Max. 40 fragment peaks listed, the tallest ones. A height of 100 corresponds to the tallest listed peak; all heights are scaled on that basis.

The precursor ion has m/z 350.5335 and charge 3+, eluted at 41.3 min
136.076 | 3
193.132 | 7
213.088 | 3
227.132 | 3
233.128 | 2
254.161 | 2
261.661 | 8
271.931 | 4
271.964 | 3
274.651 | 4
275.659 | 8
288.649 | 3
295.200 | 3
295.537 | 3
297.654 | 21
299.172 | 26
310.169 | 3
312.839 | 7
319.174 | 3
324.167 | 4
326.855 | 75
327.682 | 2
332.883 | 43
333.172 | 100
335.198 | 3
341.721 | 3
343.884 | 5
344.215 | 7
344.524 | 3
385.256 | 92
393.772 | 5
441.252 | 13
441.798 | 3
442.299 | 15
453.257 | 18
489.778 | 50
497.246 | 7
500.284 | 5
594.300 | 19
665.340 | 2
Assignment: APRAGPDPRL [99%]
Formula: C45H76N16O13; Calculated mass: 1048.5778 Da; Matched intensity: 73%; Bonds covered: 6 of 9; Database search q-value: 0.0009; Taxon: Homo sapiens; Residues the ladder does not order: R3-A4, P8-L10
Fragment annotation:
m/z 333.172: b7++
m/z 385.256: y3
m/z 326.855: y9+++
m/z 489.778: y9++
m/z 299.172: y5++
m/z 594.300: PRAGPD internal
m/z 453.257: b5
m/z 441.252: y8++
m/z 275.659: b6++
m/z 193.132: y3++
m/z 500.284: y4
m/z 324.167: b7-H2O++
m/z 227.132: b5++
m/z 213.088: PD internal
m/z 665.340: b7
m/z 327.682: y6++
m/z 254.161: PR internal

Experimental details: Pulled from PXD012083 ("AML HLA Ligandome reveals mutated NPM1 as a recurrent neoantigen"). The analysed material came from Homo sapiens. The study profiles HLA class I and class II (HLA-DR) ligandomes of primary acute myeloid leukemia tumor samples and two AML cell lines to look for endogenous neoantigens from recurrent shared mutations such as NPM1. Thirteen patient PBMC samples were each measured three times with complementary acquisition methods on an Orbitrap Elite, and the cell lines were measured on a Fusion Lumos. Recorded for this sample: material: peripheral blood mononuclear cells; clinical group: acute myeloid leukemia; extract: HLA-bound peptides (immunoprecipitation). Digestion: none; peptides measured without protease treatment. The peptide ions were fragmented by CID.